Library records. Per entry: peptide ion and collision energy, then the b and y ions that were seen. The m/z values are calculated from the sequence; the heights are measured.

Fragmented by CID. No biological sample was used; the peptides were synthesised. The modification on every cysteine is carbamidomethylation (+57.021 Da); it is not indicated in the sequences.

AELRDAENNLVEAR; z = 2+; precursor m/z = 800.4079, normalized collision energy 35
246.156 4 y2
375.199 2 y3
470.272 2 b4
474.267 2 y4
585.299 8 b5
587.351 2 y5
643.826 2 y11(2+)
700.368 100 y12(2+)
701.394 11 y6
764.889 4 y13(2+)
785.379 7 b7
815.437 9 y7
944.480 2 y8
1013.465 2 b9
1015.517 10 y9
1126.549 3 b10
1130.544 6 y10
1225.617 4 b11
1354.660 14 b12
1425.697 2 b13

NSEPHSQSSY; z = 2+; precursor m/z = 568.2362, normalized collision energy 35
182.081 17 y1
202.082 27 b2
269.113 18 y2
331.125 28 b3
356.145 8 y3
403.177 2 y7(2+)
428.178 1 b4
434.183 2 b8(2+)
467.699 2 y8(2+)
477.699 18 b9(2+)
484.204 2 y4
511.215 21 y9(2+)
652.269 3 b6
708.295 3 y6
780.327 19 b7
805.348 100 y7
867.359 24 b8
934.390 33 y8
954.391 26 b9
1021.422 2 y9

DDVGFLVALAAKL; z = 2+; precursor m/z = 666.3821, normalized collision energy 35
260.197 17 y2
293.700 2 y6(2+)
330.130 7 b3
331.234 9 y3
387.151 7 b4
402.271 17 y4
473.310 11 y9(2+)
515.355 22 y5
534.219 48 b5
551.355 20 y11(2+)
586.392 20 y6
600.835 100 b12(2+)
647.304 30 b6
685.461 24 y7
746.372 61 b7
798.545 26 y8
817.409 35 b8
930.493 30 b9
945.613 9 y9
1001.530 30 b10
1002.635 41 y10
1072.567 98 b11
1101.703 7 y11
1200.662 13 b12

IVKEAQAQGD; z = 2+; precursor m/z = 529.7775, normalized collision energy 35
191.066 13 y2
213.160 28 b2
319.125 15 y3
341.255 9 b3
370.719 6 b7(2+)
390.162 42 y4
423.701 4 y8(2+)
434.748 48 b8(2+)
463.259 47 b9(2+)
470.297 16 b4
473.235 23 y9(2+)
518.221 81 y5
541.334 33 b5
589.258 10 y6
669.393 78 b6
718.300 31 y7
740.430 51 b7
846.395 100 y8
868.489 43 b8
925.510 2 b9
945.464 7 y9

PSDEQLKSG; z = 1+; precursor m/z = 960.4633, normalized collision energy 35
300.119 3 b3
404.250 6 y4
429.162 19 b4
557.220 22 b5
661.352 11 y6
670.304 78 b6
776.378 2 y7
798.399 100 b7
885.431 36 b8

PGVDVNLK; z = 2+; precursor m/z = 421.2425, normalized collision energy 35
147.113 9 y1
155.081 36 b2
254.150 16 b3
260.197 7 y2
344.205 2 y6(2+)
369.177 55 b4
374.240 11 y3
468.245 7 b5
473.308 63 y4
582.288 7 b6
588.335 64 y5
687.404 53 y6
695.372 11 b7
744.425 100 y7

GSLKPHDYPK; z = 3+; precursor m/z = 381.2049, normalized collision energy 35
145.061 11 b2
147.113 9 y1
242.150 9 b5(2+)
244.166 9 y2
258.145 4 b3
261.632 4 y4(2+)
310.679 22 b6(2+)
330.161 5 y5(2+)
368.193 20 b7(2+)
386.240 2 b4
407.229 24 y3
442.735 40 y7(2+)
449.725 33 b8(2+)
483.293 5 b5
498.251 29 b9(2+)
499.277 100 y8(2+)
522.256 32 y4
542.793 14 y9(2+)
620.352 1 b6
659.315 4 y5
735.378 1 b7
756.367 22 y6
898.442 2 b8

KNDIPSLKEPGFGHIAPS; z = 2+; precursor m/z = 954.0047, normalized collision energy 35
358.172 3 b3
471.256 9 b4
581.304 2 y6
655.341 2 b6
718.880 3 y14(2+)
760.896 6 b14(2+)
768.425 6 b7
775.422 3 y15(2+)
785.394 2 y8
817.438 36 b15(2+)
832.936 2 y16(2+)
852.957 100 b16(2+)
882.447 25 y9
889.957 6 y17(2+)
896.520 8 b8
901.483 8 b17(2+)
1011.489 4 y10
1025.563 14 b9
1139.584 6 y11
1252.668 1 y12
1326.705 3 b12
1339.700 2 y13
1383.727 2 b13
1436.753 36 y14
1549.837 5 y15
1633.870 2 b15